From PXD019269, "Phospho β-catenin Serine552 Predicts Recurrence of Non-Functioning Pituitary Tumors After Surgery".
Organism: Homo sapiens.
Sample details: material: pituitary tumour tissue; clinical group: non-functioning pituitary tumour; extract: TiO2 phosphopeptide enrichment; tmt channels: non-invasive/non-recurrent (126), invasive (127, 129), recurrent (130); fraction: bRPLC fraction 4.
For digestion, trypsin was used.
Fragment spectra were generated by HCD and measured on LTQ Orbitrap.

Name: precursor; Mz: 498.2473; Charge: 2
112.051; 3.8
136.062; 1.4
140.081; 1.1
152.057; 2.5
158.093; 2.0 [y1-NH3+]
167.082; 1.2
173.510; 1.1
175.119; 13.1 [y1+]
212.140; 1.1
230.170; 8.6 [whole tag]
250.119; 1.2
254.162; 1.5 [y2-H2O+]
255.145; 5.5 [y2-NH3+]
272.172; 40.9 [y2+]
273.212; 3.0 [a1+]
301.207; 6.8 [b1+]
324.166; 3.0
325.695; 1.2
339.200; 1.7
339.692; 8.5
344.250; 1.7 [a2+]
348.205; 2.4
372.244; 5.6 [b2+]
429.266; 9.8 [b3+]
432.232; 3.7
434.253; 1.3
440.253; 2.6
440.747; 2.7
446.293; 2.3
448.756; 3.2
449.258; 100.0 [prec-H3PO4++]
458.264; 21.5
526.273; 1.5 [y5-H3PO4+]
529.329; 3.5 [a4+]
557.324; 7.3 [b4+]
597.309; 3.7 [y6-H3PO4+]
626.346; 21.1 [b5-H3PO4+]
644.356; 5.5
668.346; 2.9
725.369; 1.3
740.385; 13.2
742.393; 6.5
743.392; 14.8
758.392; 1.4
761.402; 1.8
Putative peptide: (+229.16)-AAGQS(+79.97)PR
Assignment confidence: 99%
Mods: a TMT 6/10/11-plex tag on the N-terminus and phosphorylation on S5 | Elemental formula: C35[13C]4H68N12[15N]O15P | Calculated monoisotopic mass: 994.4800 Da | Precursor mass error: +0.0 ppm | Matched intensity: 67% | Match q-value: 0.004 | Protein match: Tubulin-folding cofactor B (TBCB, Q99426) | Position in protein: 169-175 | Organism: Homo sapiens | Precursor neutral mass: 994.480 Da